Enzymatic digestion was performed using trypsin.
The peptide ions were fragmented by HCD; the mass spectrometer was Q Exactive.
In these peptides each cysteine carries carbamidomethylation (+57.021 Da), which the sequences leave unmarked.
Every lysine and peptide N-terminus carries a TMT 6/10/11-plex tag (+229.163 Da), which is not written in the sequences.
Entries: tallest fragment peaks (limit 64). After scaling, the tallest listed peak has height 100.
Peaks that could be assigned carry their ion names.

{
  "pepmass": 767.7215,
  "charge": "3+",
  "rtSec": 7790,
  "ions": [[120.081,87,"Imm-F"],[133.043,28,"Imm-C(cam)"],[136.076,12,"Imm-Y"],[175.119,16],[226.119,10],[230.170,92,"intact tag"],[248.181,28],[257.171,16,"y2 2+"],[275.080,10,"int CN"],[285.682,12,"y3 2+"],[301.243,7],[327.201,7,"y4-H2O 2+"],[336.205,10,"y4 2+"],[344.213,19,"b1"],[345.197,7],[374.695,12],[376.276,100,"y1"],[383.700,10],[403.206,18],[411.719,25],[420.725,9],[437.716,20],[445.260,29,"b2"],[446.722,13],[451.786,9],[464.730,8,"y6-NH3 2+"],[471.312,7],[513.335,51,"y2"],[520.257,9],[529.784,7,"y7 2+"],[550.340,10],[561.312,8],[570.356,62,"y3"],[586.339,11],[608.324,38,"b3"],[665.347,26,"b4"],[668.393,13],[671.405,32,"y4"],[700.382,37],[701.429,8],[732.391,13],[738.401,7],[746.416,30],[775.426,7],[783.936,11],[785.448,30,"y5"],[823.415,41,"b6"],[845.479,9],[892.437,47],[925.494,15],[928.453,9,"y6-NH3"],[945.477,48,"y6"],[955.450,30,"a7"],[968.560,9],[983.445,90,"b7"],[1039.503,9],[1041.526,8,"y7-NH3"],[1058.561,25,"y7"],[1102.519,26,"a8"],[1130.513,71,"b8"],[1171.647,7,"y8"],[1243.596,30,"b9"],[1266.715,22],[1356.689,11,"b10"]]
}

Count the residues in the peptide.
The peptide is 16 residues long.

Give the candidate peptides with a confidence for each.
#1 NTYGTGCFLLCNTGHK | 99%

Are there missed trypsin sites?
No.